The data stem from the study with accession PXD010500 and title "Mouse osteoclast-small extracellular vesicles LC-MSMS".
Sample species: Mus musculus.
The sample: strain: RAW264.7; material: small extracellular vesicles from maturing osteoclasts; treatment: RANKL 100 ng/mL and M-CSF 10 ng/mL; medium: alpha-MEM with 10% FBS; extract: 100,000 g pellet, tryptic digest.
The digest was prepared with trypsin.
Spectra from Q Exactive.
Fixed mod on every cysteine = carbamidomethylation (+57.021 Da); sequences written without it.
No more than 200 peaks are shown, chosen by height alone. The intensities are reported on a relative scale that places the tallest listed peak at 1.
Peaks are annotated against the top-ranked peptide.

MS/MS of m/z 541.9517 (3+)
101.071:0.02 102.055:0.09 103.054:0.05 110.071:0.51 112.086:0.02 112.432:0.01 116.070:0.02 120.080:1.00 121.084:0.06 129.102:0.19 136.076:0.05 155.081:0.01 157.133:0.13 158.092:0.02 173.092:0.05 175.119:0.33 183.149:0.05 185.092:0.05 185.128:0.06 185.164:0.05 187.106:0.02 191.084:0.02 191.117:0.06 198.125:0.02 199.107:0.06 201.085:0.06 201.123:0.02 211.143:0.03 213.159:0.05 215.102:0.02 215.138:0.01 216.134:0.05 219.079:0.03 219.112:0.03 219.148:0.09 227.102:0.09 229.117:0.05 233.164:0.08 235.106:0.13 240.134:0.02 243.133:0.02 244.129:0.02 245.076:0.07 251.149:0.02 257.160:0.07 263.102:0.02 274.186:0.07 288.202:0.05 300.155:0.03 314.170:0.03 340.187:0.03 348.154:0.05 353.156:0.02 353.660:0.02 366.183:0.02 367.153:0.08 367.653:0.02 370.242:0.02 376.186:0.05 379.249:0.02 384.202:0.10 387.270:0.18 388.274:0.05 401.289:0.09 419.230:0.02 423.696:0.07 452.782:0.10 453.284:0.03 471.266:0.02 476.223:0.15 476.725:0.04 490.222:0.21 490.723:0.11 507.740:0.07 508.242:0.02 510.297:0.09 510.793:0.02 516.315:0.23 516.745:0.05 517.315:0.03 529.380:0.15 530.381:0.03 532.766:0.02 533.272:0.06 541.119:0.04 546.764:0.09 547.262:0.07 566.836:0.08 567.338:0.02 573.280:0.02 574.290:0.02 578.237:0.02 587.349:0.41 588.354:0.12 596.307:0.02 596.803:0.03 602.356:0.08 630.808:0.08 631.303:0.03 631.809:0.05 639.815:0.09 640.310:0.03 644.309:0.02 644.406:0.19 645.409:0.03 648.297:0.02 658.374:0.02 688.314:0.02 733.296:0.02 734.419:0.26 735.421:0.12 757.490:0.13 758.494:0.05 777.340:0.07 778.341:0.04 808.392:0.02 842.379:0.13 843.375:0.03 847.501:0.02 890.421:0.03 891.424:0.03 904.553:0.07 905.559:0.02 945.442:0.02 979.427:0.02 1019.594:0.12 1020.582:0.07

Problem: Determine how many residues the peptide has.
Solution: Peptide length = 14 residues.

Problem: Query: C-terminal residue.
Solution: Residue: arginine (R).

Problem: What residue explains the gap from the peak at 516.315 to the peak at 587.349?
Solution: Taking the difference yields 71.034, in agreement with alanine (A), residue mass 71.037.

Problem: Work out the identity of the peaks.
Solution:
| m/z | ion |
|---|---|
| 175.119 | y1 |
| 274.186 | y2 |
| 387.270 | y3 |
| 516.315 | y4 |
| 587.349 | y5 |
| 734.419 | y6 |
| 847.501 | y7 |
| 216.134 | b2 |
| 533.272 | b5 |
| 648.297 | b6 |
| 777.340 | b7 |
| 890.421 | b8 |
| 158.092 | y1-NH3 |
| 257.160 | y2-NH3 |
| 370.242 | y3-NH3 |
| 198.125 | b2-H2O |
| 199.107 | b2-NH3 |
| 314.170 | int. AEI |
| 348.154 | int. FAE |
| 102.055 | Imm-E |
| 112.086 | Imm-R-NH3 |
| 120.080 | Imm-F |
| 121.084 | Imm-F 13C |
| 388.274 | y3 13C |
| 517.315 | y4 13C |
| 588.354 | y5 13C |
| 735.421 | y6 13C |
| 778.341 | b7 13C |
| 891.424 | b8 13C |

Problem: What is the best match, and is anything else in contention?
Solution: SKSMVDELFAEIVR, firm

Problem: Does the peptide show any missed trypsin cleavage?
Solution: The missed-cleavage count is 1, with no cut after K2.

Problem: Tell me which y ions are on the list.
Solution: y1, y2, y3, y4, y5, y6 and y7.

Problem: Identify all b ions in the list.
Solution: b2, b5, b6, b7 and b8.

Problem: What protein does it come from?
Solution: Ras-related protein Rap-2c (Rap2c, Q8BU31), residues 149 to 162.